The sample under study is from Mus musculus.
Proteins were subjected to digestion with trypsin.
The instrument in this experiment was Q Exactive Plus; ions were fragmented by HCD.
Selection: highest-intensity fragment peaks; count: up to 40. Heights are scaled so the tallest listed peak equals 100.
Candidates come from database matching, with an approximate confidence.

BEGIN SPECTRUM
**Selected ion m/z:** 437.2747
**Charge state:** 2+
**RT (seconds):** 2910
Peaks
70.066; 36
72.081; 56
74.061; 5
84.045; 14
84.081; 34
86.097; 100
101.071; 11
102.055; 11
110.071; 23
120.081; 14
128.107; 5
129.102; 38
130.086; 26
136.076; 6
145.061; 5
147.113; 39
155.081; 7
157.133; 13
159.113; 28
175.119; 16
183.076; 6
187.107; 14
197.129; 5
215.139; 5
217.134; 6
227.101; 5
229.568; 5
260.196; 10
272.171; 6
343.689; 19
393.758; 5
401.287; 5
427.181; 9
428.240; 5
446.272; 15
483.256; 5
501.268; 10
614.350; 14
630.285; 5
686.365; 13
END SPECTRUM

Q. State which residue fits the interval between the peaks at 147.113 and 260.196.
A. A residue mass of 113.084, that of leucine or isoleucine (L/I), matches the observed gap of 113.083.

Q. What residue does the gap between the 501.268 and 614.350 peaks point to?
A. The residue mass of leucine or isoleucine (L/I) is 113.084, which matches the gap of 113.082.

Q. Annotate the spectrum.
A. y1 +K 147.113, y2 +L 260.196, y7^2+ 393.758, b2 +SG 145.061, b5 +DKL 501.268, b6 +I 614.350, y1-H2O 129.102, y1-NH3 130.086, b5-H2O 483.256, K-NH3 immonium 84.081, L/I immonium 86.097

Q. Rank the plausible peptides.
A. SGDKLILK - 99%

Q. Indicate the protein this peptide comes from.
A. Ataxin-10 (Atxn10, P28658), residues 460 to 467.

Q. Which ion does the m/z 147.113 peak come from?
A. m/z 147.113 = y1; the last residue (K), charge 1+.

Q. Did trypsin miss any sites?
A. Yes, 1: after K4.

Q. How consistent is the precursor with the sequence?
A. Expected m/z 437.2738; deviation +2.0 ppm.